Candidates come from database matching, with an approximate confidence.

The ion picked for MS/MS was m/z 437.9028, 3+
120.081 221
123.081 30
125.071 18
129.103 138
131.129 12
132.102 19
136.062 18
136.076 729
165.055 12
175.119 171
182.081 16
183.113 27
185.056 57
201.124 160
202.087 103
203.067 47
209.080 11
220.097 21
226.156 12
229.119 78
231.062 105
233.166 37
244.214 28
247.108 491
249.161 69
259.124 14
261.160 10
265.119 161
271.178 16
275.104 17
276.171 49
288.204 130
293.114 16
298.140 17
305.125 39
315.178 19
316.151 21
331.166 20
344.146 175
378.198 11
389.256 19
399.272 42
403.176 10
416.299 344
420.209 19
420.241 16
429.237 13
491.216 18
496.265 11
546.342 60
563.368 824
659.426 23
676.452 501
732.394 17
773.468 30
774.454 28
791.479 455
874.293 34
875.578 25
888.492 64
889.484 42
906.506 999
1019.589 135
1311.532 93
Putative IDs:
#1 EYIDDLFKLR, 99%
Chemical formula: C61H94N14O18 | Cleavages seen: 8 of 9 | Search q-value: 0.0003 | Protein match: Rap guanine nucleotide exchange factor 2 (RAPGEF2, Q9Y4G8) | Protein positions: 740-749 | Protein's organism: Homo sapiens
Assignments:
- y1, 175.119
- y2, 288.204
- y3, 416.299
- y4, 563.368
- y5, 676.452
- y6, 791.479
- y7, 906.506
- y8, 1019.589
- b2, 293.114
- y2-NH3, 271.178
- y3-NH3, 399.272
- y4-NH3, 546.342
- y5-NH3, 659.426
- y6-H2O, 773.468
- y6-NH3, 774.454
- y7-H2O, 888.492
- y7-NH3, 889.484
- b2-H2O, 275.104
- a2, 265.119
- internal ID-CO, 201.124
- internal DD-CO, 203.067
- internal ID, 229.119
- internal DD, 231.062
- internal LF-CO, 233.166
- internal LF, 261.160
- internal FK, 276.171
- internal IDD, 344.146
- internal LFK, 389.256
- internal DDLF, 491.216
- imm. F, 120.081
- imm. Y, 136.076

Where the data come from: Organism of origin: Homo sapiens. Digestion: none; peptides measured without protease treatment. MS instrument: orbitrap.